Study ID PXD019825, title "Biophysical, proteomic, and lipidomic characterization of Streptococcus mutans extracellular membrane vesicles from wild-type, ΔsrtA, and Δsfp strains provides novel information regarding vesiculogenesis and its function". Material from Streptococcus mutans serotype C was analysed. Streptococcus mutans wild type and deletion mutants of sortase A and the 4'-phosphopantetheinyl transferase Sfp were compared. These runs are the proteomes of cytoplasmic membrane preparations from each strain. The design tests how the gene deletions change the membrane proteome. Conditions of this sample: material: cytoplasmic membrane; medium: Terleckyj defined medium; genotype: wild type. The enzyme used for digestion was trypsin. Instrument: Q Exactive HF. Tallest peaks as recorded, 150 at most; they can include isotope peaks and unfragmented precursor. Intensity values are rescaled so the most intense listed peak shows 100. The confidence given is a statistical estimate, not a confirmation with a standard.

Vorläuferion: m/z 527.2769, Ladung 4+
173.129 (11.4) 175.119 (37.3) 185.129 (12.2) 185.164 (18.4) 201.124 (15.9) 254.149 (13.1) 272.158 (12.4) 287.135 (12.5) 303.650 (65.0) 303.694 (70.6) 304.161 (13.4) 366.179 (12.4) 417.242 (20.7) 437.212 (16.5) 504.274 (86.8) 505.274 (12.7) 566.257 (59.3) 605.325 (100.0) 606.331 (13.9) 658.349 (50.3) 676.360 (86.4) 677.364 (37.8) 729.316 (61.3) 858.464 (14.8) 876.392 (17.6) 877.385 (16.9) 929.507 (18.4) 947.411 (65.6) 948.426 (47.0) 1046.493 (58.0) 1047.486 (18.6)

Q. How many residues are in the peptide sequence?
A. The peptide is 19 residues long.

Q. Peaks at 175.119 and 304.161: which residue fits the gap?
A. The gap comes to 129.042. The residue that fits is glutamate (E), residue mass 129.043.

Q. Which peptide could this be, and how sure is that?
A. {"DLHAEYFAVLASIATSIER": 0.99}

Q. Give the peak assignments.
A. 175.119 [y1] | 185.129 [LA internal] | 201.124 [a2] | 254.149 [LAS-H2O internal] | 272.158 [LAS internal] | 287.135 [y2-NH3] | 304.161 [y2] | 366.179 [b3] | 417.242 [y3] | 437.212 [b4] | 504.274 [y4] | 505.274 [y4 13C] | 566.257 [b5] | 605.325 [y5] | 606.331 [y5 13C] | 658.349 [y6-H2O] | 676.360 [y6] | 677.364 [y6 13C] | 729.316 [b6] | 858.464 [y8-H2O] | 876.392 [b7] | 929.507 [y9-H2O] | 947.411 [b8] | 1046.493 [b9]